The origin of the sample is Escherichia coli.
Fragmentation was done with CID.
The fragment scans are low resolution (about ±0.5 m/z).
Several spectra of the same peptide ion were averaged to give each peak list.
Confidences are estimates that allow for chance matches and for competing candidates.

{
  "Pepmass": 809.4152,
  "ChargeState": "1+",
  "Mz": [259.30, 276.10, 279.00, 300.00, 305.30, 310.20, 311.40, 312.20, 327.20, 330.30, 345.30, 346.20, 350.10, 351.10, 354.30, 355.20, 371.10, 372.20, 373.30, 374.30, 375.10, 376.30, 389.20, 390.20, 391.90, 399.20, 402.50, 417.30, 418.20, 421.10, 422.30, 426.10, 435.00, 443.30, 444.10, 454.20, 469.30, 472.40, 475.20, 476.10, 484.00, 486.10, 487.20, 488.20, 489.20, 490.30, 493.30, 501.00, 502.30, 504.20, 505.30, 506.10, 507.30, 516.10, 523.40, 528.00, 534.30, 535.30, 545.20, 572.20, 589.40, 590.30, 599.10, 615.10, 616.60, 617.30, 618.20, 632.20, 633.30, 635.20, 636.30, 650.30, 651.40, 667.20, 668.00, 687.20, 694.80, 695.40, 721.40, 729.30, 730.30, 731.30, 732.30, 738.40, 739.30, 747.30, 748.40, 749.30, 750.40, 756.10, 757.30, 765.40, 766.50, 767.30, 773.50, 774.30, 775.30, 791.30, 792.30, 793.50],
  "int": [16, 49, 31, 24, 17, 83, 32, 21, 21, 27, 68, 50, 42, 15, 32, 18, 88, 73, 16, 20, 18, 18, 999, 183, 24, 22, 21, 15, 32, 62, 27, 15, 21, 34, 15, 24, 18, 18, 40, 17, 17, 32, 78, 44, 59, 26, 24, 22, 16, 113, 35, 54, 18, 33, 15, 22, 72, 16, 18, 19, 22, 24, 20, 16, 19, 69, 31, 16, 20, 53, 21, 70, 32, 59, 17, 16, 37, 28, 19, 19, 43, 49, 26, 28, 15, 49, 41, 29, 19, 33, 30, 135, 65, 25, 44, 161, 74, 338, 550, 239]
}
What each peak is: 389.20 y3+ +LTR | 504.20 y4+ +D | 371.10 y3-H2O+ | 791.30 p-H2O+ | 792.30 p-NH3+ | 390.20 y3+ M+1 | 505.30 y4+ M+1
Best candidate: AAYDLTR - 0.99
Monoisotopic mass: 808.4079 Da
Backbone bonds with an ion: 2 of 6
Source protein: sn-glycerol-3-phosphate-binding periplasmic protein UgpB (ugpB, P0AG80)
Residues: 352-358
Taxon: Escherichia coli